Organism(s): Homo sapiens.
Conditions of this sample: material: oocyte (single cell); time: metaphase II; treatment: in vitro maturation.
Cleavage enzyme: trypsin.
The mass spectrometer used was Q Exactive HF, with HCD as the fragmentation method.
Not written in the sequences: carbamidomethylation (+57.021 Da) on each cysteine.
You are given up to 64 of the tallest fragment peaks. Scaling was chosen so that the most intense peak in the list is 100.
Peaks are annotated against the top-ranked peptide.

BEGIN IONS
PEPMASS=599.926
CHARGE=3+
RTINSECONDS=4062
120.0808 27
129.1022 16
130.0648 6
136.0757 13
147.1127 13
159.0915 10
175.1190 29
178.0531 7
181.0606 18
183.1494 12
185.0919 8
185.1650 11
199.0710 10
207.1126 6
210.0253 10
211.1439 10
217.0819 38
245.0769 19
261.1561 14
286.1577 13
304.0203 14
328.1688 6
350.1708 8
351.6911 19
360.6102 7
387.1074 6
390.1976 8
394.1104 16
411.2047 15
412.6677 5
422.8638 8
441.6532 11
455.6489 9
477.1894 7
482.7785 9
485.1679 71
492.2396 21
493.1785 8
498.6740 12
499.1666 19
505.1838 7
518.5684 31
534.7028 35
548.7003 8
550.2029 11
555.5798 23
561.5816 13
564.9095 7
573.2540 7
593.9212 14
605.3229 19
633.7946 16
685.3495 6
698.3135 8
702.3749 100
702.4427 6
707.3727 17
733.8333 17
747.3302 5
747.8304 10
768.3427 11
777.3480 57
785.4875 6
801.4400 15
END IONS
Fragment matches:
mz,ion
175.1190,y1
492.2396,y3
605.3229,y4
702.3749,y5
351.6911,y5(2+)
801.4400,y6
698.3135,y11(2+)
733.8333,y12(2+)
777.3480,y13(2+)
518.5684,y13(3+)
561.5816,y14(3+)
245.0769,b2
685.3495,y5-17
768.3427,y13-18(2+)
217.0819,a2
593.9212,precursor-18(3+)
159.0915,immonium W
Best match: DESAEACPVVPLWMR + a calcium ion in place of two protons (+37.947 Da) (site open) [probable, 90%]
Species: Homo sapiens